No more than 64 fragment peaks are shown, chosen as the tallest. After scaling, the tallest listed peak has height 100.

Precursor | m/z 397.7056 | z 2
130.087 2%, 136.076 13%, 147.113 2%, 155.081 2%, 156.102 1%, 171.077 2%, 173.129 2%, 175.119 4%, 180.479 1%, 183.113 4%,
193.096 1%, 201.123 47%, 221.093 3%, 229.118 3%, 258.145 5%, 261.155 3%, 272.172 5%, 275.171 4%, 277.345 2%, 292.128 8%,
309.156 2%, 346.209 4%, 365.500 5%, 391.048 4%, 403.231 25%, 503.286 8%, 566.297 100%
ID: DLYGAQK [high, 99%]
PTMs: none
Formula: C35H55N9O12
Cleavages seen: 5 of 6
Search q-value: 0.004
Taxon: Homo sapiens
Neutral mass: 793.397 Da
Order taken from the database: D1-L2
What each peak is: 147.113 -> y1, 275.171 -> y2, 346.209 -> y3, 403.231 -> y4, 566.297 -> y5, 229.118 -> b2, 130.087 -> y1-NH3, 258.145 -> y2-NH3, 201.123 -> a2, 193.096 -> internal YG-CO, 221.093 -> internal YG, 292.128 -> internal YGA, 136.076 -> Y immonium

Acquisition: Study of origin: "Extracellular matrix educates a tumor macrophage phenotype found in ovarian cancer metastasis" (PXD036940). Sample source (organism): Homo sapiens. The sample: clinical group: ovarian cancer metastasis; extract: ECM enrichment, urea solubilization, trypsin digest. Protease used: trypsin. Analysis was carried out on Q Exactive.